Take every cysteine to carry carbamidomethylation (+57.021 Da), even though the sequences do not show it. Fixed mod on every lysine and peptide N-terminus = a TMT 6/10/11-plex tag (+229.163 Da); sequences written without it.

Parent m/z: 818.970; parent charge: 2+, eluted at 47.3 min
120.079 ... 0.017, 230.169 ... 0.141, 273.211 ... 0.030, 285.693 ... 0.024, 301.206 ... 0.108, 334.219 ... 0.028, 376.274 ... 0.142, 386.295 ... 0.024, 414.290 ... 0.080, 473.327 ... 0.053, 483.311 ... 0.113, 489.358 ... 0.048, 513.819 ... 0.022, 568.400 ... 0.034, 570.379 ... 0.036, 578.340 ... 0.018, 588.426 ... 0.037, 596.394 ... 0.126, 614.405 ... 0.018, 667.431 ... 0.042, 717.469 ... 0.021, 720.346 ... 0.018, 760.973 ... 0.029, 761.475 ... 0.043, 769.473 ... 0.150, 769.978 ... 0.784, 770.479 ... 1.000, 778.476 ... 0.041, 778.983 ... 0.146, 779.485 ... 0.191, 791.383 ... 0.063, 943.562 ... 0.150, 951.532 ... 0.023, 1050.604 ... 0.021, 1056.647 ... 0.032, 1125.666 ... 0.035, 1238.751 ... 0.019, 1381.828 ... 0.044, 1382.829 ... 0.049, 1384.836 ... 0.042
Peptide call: AIS[Phospho]LPEEVIK
Reliability: 0.99
Close rivals: none
PTMs: phosphorylation on S3 | Bond coverage: 8 of 9 | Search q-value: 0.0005 | Precursor neutral mass: 1635.925 Da
Fragment annotation: tag ion 230.169; a1 273.211; b1 301.206; y1 376.274; a2 386.295; b2 414.290; b3-H3PO4 483.311; y2 489.358; y3 588.426; b4-H3PO4 596.394; y4 717.469; p-H3PO4^2+ 769.978; p-H3PO4^2+ iso1 770.479; y6 943.562; b7-H3PO4 951.532; b8-H3PO4 1050.604; y7 1056.647; y8-H3PO4 1125.666; y9-H3PO4 1238.751

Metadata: The sample was obtained from Danio rerio. Sample conditions: material: liver; extract: IMAC phosphopeptide enrichment; tmt mix: wild type and elovl6 knockout livers. Digested with trypsin. Run on Q Exactive Plus, fragmented with HCD.